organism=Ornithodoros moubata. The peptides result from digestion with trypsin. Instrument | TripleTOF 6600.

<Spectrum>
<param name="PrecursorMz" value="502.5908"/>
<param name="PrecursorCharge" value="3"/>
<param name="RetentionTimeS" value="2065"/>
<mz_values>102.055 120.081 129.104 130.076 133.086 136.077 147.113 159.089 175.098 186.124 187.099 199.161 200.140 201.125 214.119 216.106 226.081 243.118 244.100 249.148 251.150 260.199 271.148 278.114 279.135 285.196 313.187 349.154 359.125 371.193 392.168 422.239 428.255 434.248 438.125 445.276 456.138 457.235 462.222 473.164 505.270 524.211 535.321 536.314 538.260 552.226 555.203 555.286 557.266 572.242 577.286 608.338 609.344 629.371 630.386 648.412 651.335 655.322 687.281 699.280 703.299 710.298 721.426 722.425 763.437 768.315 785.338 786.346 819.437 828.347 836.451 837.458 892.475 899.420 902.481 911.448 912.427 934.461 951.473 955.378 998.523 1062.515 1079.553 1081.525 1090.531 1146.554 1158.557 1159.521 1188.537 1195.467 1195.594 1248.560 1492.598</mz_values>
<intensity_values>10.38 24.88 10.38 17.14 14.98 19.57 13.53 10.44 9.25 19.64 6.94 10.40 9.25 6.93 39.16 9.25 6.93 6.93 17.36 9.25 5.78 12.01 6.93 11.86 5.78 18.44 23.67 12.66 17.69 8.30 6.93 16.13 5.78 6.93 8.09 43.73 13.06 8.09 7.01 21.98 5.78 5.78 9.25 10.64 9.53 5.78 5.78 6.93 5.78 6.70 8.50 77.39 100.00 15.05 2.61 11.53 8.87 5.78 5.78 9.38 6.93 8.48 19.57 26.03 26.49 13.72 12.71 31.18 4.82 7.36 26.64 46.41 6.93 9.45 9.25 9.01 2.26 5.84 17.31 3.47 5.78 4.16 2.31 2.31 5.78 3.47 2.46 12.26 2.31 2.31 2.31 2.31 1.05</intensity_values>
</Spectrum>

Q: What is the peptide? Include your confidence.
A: GGVVNQDDLYNALK (0.99)

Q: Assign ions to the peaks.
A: y(5) 608.338, y(4) 445.276, b(3) 214.119, y(7) 836.451, b(4) 313.187, internal NQDD 473.164, a(3) 186.124, imm Y 136.077, y(6) 721.426, y(8) 951.473, b(8)-NH3 768.315, y(1) 147.113, b(8) 785.338, internal YNA 349.154, y(2) 260.199, b(6)-NH3 538.260, b(6) 555.286, y(8)-NH3 934.461, y(4)-NH3 428.255, y(7)-NH3 819.437, y(9)-NH3 1062.515, y(9) 1079.553

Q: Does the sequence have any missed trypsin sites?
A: There are none.

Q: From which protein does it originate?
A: Glyoxylate reductase/hydroxypyruvate reductase (A0A1Z5L9F8), residues 243 to 256.